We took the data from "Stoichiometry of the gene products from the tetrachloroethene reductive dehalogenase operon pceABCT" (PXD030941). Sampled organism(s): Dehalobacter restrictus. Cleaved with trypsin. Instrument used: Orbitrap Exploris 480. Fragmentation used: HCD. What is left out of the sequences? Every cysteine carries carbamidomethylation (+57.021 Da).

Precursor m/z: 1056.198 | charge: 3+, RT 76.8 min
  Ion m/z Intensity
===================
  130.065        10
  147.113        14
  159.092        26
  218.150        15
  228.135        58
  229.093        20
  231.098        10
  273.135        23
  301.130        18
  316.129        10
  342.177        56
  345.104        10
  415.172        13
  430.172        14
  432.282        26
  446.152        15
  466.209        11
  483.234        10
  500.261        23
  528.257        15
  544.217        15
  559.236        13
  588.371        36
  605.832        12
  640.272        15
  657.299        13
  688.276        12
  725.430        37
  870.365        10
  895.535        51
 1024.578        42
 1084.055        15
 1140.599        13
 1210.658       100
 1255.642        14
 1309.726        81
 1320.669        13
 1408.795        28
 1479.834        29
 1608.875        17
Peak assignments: y1 (147.113), y2 (218.150), y4 (432.282), y6 (588.371), y7 (725.430), y9 (895.535), y10 (1024.578), y11 (1210.658), y11 2+ (605.832), y12 (1309.726), y13 (1408.795), y14 (1479.834), y15 (1608.875), y20 2+ (1084.055), y21 2+ (1140.599), y23 2+ (1255.642), b2 (228.135), b3 (342.177), b4 (528.257), b5 (657.299), b5-NH3 (640.272), b7-NH3 (870.365), a4 (500.261), internal-NN (229.093), internal-ET (231.098), internal-NW-CO (273.135), internal-NW (301.130), internal-WE (316.129), internal-NDD (345.104), internal-NNW (415.172), internal-NWE (430.172), internal-TNDD (446.152), internal-NNWE (544.217), imm(W) (159.092)
Peptide call: INNWETELTNDDLEAVVWEGLHGVTLAK (99%)
Mods: none
Formula: C141H216N36O47
Share of listed intensity explained: 93%
Backbone bonds with an ion: 18 of 27
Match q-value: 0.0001
Source protein: CoA ester lyase (GQ588_06385, A0A857DIJ0)
Residues: 67-94
Precursor neutral mass: 3165.572 Da